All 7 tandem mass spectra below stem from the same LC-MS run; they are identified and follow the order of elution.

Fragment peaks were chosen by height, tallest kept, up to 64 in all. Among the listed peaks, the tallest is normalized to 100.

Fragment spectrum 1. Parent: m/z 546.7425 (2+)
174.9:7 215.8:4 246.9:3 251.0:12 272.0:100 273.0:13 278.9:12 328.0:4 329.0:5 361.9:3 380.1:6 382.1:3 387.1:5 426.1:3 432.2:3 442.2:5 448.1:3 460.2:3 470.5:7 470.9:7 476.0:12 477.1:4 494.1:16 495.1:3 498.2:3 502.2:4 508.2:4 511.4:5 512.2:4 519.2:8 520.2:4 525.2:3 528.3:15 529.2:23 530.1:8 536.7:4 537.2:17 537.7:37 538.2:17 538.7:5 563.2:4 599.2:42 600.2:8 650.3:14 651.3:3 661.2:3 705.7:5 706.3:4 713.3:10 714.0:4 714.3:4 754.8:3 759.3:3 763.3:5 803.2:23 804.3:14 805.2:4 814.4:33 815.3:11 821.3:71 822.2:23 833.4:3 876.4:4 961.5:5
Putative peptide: MFTNPDDPR
ID confidence: 0.99
Competing matches: none close
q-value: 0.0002
Fragment ions: a2 at 251.0 | y2 at 272.0 | b2 at 278.9 | b3 at 380.1 | y3 at 387.1 | b4 at 494.1 | b4 M+1 at 495.1 | y4 at 502.2 | precursor-H2O(2+) at 537.7 | a5 at 563.2 | y5 at 599.2 | y5 M+1 at 600.2 | b6 at 706.3 | y6 at 713.3 | b7-H2O at 803.2 | y7 at 814.4 | y7 M+1 at 815.3 | b7 at 821.3 | b7 M+1 at 822.2 | y8 at 961.5

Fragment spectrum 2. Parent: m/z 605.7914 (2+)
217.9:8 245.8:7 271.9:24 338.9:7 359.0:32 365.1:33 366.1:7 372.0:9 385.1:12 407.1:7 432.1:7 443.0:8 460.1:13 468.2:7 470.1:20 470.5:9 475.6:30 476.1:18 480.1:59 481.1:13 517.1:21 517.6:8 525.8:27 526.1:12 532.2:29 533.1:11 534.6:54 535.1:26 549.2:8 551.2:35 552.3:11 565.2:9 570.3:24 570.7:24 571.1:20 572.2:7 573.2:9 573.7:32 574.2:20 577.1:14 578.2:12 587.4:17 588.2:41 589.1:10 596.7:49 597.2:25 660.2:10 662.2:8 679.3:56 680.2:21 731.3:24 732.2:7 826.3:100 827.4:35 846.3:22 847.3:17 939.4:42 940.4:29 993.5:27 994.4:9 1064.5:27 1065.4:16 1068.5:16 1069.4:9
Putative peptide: AAELM[+15.9949]QADFAK
ID confidence: 0.99
Competing matches: none close
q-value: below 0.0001
Fragment ions: y2 at 217.9 | b3 at 271.9 | y3 at 365.1 | y3 M+1 at 366.1 | b4 at 385.1 | y4 at 480.1 | y4 M+1 at 481.1 | b5 at 532.2 | b5 M+1 at 533.1 | y9(2+) at 534.6 | y5 at 551.2 | y5 M+1 at 552.3 | y10(2+) at 570.3 | precursor-H2O(2+) at 596.7 | b6 at 660.2 | y6-NH3 at 662.2 | y6 at 679.3 | y6 M+1 at 680.2 | b7 at 731.3 | b7 M+1 at 732.2 | y7 at 826.3 | y7 M+1 at 827.4 | b8 at 846.3 | y8 at 939.4 | y8 M+1 at 940.4 | b9 at 993.5 | b9 M+1 at 994.4 | b10 at 1064.5 | b10 M+1 at 1065.4 | y9 at 1068.5 | y9 M+1 at 1069.4

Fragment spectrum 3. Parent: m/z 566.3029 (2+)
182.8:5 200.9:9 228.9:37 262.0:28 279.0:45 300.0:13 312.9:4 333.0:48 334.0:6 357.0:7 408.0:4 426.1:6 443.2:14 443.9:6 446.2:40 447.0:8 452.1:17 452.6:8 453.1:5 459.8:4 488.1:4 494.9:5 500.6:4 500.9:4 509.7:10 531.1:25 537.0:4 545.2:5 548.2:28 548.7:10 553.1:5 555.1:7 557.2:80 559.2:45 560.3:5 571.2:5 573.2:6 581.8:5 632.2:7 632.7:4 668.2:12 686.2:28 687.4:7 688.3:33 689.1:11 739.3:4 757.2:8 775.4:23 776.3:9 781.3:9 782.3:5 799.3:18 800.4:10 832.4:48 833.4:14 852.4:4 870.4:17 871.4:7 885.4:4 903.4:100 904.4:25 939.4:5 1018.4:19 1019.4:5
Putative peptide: IDAGSELLASR
ID confidence: 0.99
Competing matches: none close
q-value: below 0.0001
Fragment ions: a2 at 200.9 | b2 at 228.9 | y2 at 262.0 | b3 at 300.0 | y3 at 333.0 | b4 at 357.0 | b5-H2O at 426.1 | y9-H2O(2+) at 443.2 | y4 at 446.2 | y4 M+1 at 447.0 | y9(2+) at 452.1 | y10(2+) at 509.7 | a6 at 545.2 | b6-H2O at 555.1 | precursor-H2O(2+) at 557.2 | y5 at 559.2 | y5 M+1 at 560.3 | b6 at 573.2 | b7-H2O at 668.2 | b7 at 686.2 | b7 M+1 at 687.4 | y6 at 688.3 | y6 M+1 at 689.1 | y7-H2O at 757.2 | y7 at 775.4 | y7 M+1 at 776.3 | b8-H2O at 781.3 | b8-H2O M+1 at 782.3 | b8 at 799.3 | b8 M+1 at 800.4 | y8 at 832.4 | y8 M+1 at 833.4 | b9-H2O at 852.4 | b9 at 870.4 | b9 M+1 at 871.4 | y9-H2O at 885.4 | y9 at 903.4 | y9 M+1 at 904.4 | b10-H2O at 939.4 | y10 at 1018.4 | y10 M+1 at 1019.4

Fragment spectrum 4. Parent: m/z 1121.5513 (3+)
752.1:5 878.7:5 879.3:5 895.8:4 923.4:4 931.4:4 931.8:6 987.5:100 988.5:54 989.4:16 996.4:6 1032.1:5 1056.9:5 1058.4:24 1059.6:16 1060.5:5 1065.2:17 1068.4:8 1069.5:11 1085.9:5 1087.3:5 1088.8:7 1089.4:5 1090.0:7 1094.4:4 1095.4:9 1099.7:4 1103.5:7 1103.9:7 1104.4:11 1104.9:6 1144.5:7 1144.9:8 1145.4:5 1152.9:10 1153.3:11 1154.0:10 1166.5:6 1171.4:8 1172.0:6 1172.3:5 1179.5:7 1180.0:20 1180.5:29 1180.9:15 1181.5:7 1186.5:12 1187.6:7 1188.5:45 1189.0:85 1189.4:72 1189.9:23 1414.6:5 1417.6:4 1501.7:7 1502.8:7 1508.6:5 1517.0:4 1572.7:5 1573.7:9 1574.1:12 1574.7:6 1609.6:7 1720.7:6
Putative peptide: AVPSDHFPAPFPNAEAAAASNNGAAPPDFSLIAK
ID confidence: 0.90
Competing matches: none close
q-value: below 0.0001
Fragment ions: b18(2+) at 895.8 | b19(2+) at 931.4 | y9 at 987.5 | y9 M+1 at 988.5 | b21(2+) at 1032.1 | y10 at 1058.4 | y10 M+1 at 1059.6 | y32(3+) at 1065.2 | b24(2+) at 1153.3 | b11 at 1166.5 | b25-NH3(2+) or b25-H2O(2+) at 1180.0 | y12 at 1186.5 | y12 M+1 at 1187.6 | b25(2+) at 1189.0 | y14 at 1414.6 | y15 at 1501.7 | y15 M+1 at 1502.8 | y16 at 1572.7 | b32(2+) at 1573.7

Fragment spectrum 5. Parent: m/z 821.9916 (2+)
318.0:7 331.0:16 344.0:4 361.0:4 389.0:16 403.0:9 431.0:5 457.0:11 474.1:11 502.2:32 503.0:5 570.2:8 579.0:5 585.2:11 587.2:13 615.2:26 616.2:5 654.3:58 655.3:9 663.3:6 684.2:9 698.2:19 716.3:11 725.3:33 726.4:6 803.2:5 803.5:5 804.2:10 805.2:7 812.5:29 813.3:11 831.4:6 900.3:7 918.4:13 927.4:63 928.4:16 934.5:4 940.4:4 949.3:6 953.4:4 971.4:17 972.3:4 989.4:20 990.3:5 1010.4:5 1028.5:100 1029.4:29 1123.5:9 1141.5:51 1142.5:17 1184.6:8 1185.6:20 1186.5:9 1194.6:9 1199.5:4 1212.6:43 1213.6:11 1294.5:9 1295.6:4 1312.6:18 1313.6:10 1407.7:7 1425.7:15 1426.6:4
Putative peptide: LGFIALTDSAPLIIAK
ID confidence: 0.99
Competing matches: none close
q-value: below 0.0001
Fragment ions: b3 at 318.0 | y3 at 331.0 | b4 at 431.0 | a5 at 474.1 | b5 at 502.2 | b5 M+1 at 503.0 | a6 at 587.2 | b6 at 615.2 | b6 M+1 at 616.2 | y6 at 654.3 | y6 M+1 at 655.3 | y13(2+) at 663.3 | b7-H2O at 698.2 | b7 at 716.3 | y7 at 725.3 | y7 M+1 at 726.4 | y8 at 812.5 | b8 at 831.4 | b9-H2O at 900.3 | b9 at 918.4 | y9 at 927.4 | y9 M+1 at 928.4 | b10-H2O at 971.4 | b10-H2O M+1 at 972.3 | b10 at 989.4 | b10 M+1 at 990.3 | y10-H2O at 1010.4 | y10 at 1028.5 | y10 M+1 at 1029.4 | y11-H2O at 1123.5 | y11 at 1141.5 | y11 M+1 at 1142.5 | y12-H2O at 1194.6 | b12 at 1199.5 | y12 at 1212.6 | y12 M+1 at 1213.6 | b13-H2O at 1294.5 | b13-H2O M+1 at 1295.6 | b13 at 1312.6 | b13 M+1 at 1313.6 | b14-H2O at 1407.7 | b14 at 1425.7 | b14 M+1 at 1426.6

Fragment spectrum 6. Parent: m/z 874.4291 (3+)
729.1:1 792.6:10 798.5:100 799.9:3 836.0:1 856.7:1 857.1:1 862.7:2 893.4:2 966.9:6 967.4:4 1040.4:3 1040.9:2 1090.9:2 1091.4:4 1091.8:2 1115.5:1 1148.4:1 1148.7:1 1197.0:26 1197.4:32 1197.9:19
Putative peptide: VEPDTFFDTITVDVGHMQGLIMR
ID confidence: 0.90
Competing matches: none close
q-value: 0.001
Fragment ions: y21-H2O(3+) at 792.6 | y21(3+) at 798.5 | y16(2+) at 893.4 | y17(2+) at 966.9 | y18(2+) at 1040.4 | y19(2+) at 1091.4 | y21(2+) at 1197.4

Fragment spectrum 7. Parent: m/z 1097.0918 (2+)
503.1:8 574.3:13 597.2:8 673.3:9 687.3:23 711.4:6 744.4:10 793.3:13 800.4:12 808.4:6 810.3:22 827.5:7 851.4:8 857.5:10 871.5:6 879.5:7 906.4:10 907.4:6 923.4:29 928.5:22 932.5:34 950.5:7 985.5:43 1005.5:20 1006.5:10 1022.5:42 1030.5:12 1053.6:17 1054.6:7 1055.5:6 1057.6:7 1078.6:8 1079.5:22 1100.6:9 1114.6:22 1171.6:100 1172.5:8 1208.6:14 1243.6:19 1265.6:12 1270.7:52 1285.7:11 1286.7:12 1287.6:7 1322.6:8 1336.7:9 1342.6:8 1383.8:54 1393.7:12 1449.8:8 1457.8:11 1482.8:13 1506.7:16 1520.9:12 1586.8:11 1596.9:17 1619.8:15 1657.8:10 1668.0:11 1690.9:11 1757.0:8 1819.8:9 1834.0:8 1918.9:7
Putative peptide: DVDPVANVLVADGGAILAEVQK
ID confidence: 0.99
Competing matches: none close
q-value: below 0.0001
Fragment ions: y4 at 503.1 | y5 at 574.3 | b6 at 597.2 | y6 at 687.3 | b7 at 711.4 | b8-NH3 at 793.3 | y7 at 800.4 | b8 at 810.3 | y8 at 871.5 | b9-NH3 at 906.4 | b9-NH3 M+1 at 907.4 | b9 at 923.4 | y9 at 928.5 | y19(2+) at 932.5 | y10 at 985.5 | b10-NH3 at 1005.5 | b10-NH3 M+1 at 1006.5 | b10 at 1022.5 | y21-H2O(2+) at 1030.5 | y11 at 1100.6 | y12 at 1171.6 | y12 M+1 at 1172.5 | b12 at 1208.6 | b13 at 1265.6 | y13 at 1270.7 | b14 at 1322.6 | y14 at 1383.8 | b15 at 1393.7 | y15 at 1482.8 | b16 at 1506.7 | y16 at 1596.9 | b17 at 1619.8 | y17 at 1668.0 | b18 at 1690.9 | b19 at 1819.8 | b20 at 1918.9

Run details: Sampled organism(s): Rhizobium cf. leguminosarum. Conditions of this sample: material: whole cell lysate; treatment: sulfoquinovose. The peptides result from digestion with trypsin. The peptide ions were fragmented by CID; the mass spectrometer was LTQ Orbitrap Elite. Fragment masses are of low resolution, good to about 0.5 m/z.